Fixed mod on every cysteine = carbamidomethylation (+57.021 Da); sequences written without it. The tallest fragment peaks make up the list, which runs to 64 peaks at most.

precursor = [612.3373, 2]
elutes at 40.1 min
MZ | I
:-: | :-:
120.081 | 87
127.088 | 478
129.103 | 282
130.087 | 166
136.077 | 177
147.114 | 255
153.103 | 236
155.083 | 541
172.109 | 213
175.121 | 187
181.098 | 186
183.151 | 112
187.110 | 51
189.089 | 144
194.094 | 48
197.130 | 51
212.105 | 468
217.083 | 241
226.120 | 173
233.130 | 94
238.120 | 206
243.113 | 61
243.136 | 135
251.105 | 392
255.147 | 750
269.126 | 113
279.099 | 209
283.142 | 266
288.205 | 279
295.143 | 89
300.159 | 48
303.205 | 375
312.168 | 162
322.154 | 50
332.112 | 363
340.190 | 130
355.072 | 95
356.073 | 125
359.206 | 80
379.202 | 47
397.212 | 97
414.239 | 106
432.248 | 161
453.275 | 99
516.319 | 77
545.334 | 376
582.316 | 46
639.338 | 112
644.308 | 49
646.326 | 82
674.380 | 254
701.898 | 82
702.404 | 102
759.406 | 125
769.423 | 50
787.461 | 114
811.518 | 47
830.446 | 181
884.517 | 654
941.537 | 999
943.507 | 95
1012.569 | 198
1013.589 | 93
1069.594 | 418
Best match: GPGAGPLELEGVK (99%)
Modified residues: none | Chemical formula: C54H90N14O18 | Calculated monoisotopic mass: 1222.6558 Da | Mass error: +3.5 ppm | Bond coverage: 10 of 12 | Source protein: Vasorin (VASN, Q6EMK4) | Location: 616-628 | Organism: Homo sapiens | Order not shown by the fragments: G1-P2, G11-V12
Assignments: [(127.088, "a(2)"), (129.103, "y(1)-H2O"), (130.087, "y(1)-NH3"), (147.114, "y(1)"), (155.083, "b(2)"), (194.094, "b(3)-H2O"), (212.105, "b(3)"), (226.120, "internal-PGA"), (243.136, "internal-LE"), (255.147, "a(4)"), (283.142, "b(4)"), (300.159, "internal-LEG"), (303.205, "y(3)"), (322.154, "b(5)-H2O"), (340.190, "internal-PLE"), (397.212, "internal-GPLE"), (414.239, "y(4)-H2O"), (432.248, "y(4)"), (453.275, "internal-PLEL"), (545.334, "y(5)"), (582.316, "internal-PLELE"), (639.338, "internal-PLELEG"), (674.380, "y(6)"), (787.461, "y(7)"), (884.517, "y(8)"), (941.537, "y(9)"), (1012.569, "y(10)"), (1069.594, "y(11)")]

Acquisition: The sample analysed here came from Homo sapiens. Fragmentation type: HCD.